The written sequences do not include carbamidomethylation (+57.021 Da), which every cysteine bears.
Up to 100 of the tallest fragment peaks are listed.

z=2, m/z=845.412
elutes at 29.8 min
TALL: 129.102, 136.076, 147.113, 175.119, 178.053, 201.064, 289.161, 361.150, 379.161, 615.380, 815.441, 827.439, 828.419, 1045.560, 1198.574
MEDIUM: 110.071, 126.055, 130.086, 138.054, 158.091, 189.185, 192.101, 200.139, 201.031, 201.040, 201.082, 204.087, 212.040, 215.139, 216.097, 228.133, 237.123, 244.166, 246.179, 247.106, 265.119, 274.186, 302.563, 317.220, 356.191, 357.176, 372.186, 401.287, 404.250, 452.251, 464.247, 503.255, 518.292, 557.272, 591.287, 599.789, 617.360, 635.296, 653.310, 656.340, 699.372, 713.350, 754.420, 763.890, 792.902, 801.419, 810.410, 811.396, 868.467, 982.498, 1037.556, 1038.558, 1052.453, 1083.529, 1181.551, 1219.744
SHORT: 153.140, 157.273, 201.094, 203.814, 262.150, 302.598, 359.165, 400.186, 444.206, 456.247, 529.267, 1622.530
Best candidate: YTNIDTNNHVNSAVK, 0.99
PTMs: none; Elemental formula: C71H112N22O26; Calculated monoisotopic mass: 1688.8118 Da; Bond coverage: 13 of 14; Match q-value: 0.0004; From protein: Vitellogenin (GEV33_007113, A0A8J6HJW5); Residues: 2512-2526; Protein's organism: Tenebrio molitor; Precursor neutral mass: 1688.809 Da; Residues whose order the peaks leave open: D5-T6
Peaks accounted for: 110.071 -> imm H, 129.102 -> y1-H2O, 130.086 -> y1-NH3, 136.076 -> imm Y, 147.113 -> y1, 237.123 -> a2, 246.179 -> y2, 247.106 -> b2-H2O, 265.119 -> b2, 317.220 -> y3, 361.150 -> b3-H2O, 372.186 -> VNSA internal, 379.161 -> b3, 404.250 -> y4, 444.206 -> TNID internal, 518.292 -> y5, 591.287 -> y11-NH3++, 599.789 -> y11++, 617.360 -> y6, 656.340 -> y12++, 713.350 -> y13++, 754.420 -> y7, 763.890 -> y14++, 868.467 -> y8, 982.498 -> y9, 1181.551 -> y11-NH3, 1198.574 -> y11

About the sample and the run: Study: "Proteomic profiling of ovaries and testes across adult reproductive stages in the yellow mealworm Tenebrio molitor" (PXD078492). Source species: Tenebrio molitor. Sample details: material: ovary; time: 1 days post-eclosion. The proteins were cleaved with trypsin. Spectra from Q Exactive HF, fragmentation method HCD.